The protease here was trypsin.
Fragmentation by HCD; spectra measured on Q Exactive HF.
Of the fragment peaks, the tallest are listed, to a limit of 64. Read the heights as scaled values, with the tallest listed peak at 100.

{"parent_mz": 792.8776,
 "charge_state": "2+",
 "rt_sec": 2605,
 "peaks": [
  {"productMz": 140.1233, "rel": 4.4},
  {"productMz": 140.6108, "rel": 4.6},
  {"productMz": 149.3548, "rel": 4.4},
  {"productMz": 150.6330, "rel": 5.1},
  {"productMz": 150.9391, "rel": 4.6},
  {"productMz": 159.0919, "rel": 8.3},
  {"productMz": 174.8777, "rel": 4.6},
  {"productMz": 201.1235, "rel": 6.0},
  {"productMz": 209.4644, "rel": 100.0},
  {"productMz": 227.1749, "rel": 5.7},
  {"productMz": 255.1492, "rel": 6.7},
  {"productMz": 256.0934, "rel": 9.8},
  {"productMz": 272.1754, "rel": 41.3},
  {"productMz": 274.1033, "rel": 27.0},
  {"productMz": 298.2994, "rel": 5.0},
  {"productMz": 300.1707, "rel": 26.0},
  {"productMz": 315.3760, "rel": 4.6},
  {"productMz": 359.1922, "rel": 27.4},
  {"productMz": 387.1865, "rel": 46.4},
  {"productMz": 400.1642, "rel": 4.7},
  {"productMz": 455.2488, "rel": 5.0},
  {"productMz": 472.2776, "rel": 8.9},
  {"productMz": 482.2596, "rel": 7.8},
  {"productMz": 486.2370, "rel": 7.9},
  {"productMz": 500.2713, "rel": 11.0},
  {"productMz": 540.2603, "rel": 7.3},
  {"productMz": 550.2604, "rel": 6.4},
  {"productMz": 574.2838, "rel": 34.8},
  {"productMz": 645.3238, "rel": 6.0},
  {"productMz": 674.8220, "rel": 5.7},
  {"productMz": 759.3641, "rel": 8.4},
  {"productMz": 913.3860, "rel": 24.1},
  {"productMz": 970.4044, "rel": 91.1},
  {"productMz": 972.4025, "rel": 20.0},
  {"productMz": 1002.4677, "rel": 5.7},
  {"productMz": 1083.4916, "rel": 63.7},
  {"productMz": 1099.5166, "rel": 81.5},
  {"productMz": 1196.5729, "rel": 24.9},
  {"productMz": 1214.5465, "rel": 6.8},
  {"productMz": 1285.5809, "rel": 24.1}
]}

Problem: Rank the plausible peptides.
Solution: WLADPGWNAPSGGEK
Conf.: 0.99

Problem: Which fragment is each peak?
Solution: 159.0919 is Imm-W, 272.1754 is a(2), 300.1707 is b(2), 486.2370 is b(4), 550.2604 is y(11) 2+, 574.2838 is y(6), 645.3238 is y(7), 759.3641 is y(8), 1002.4677 is y(10), 1099.5166 is y(11), 1214.5465 is y(12), 1285.5809 is y(13)

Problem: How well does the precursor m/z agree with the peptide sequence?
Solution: The calculated m/z comes out at 792.8757, for an error of +2.4 ppm.

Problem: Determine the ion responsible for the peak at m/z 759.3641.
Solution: m/z: 759.3641 | Ion: y(8) | Description: the last 8 residues (NAPSGGEK), charge 1+